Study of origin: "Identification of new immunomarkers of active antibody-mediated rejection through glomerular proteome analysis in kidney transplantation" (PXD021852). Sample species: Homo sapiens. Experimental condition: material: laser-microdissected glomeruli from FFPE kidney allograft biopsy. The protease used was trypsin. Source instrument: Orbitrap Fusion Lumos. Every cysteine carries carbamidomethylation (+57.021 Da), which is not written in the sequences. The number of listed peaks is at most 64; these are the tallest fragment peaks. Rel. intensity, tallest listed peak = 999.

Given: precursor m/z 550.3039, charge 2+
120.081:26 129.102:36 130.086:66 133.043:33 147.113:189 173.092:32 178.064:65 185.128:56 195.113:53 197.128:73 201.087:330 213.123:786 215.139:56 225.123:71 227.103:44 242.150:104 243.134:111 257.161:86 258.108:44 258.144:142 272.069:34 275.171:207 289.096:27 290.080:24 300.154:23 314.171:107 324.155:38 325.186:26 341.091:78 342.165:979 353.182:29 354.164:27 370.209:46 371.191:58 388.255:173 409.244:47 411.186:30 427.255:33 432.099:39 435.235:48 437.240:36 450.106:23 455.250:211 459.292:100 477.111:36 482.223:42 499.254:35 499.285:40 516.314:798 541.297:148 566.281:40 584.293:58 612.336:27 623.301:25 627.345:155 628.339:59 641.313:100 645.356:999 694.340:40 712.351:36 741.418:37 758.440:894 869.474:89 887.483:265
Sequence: (fo)-LAELEGALQK (85%)
Molecular formula: C48H82N12O17
Precursor mass error: +1.1 ppm
Share of listed intensity explained: 91%
Bond coverage: 8 of 9
Measured neutral mass: 1098.593 Da
Peak labels:
  645.356 y6
  342.165 b3
  758.440 y7
  516.314 y5
  213.123 b2
  201.087 AE internal
  887.483 y8
  455.250 b4
  275.171 y2
  147.113 y1
  388.255 y3
  627.345 y6-18
  541.297 prec-18^2+
  258.144 y2-17
  243.134 EL internal
  314.171 a3
  242.150 LQ internal
  459.292 y4
  641.313 b6
  869.474 y8-18
  257.161 y2-18
  225.123 EL-18 internal
  130.086 y1-17
  371.191 LEGA internal
  584.293 b5
  185.128 a2
  215.139 EL-28 internal
  195.113 b2-18
  435.235 y8-18^2+
  370.209 GALQ internal
  258.108 EGA internal
  566.281 b5-18
  694.340 b7-18
  499.285 y5-17
  324.155 b3-18
  741.418 y7-17
  712.351 b7
  437.240 b4-18
  129.102 y1-18
  427.255 a4
  173.092 AE-28 internal
  623.301 b6-18
  300.154 LEG internal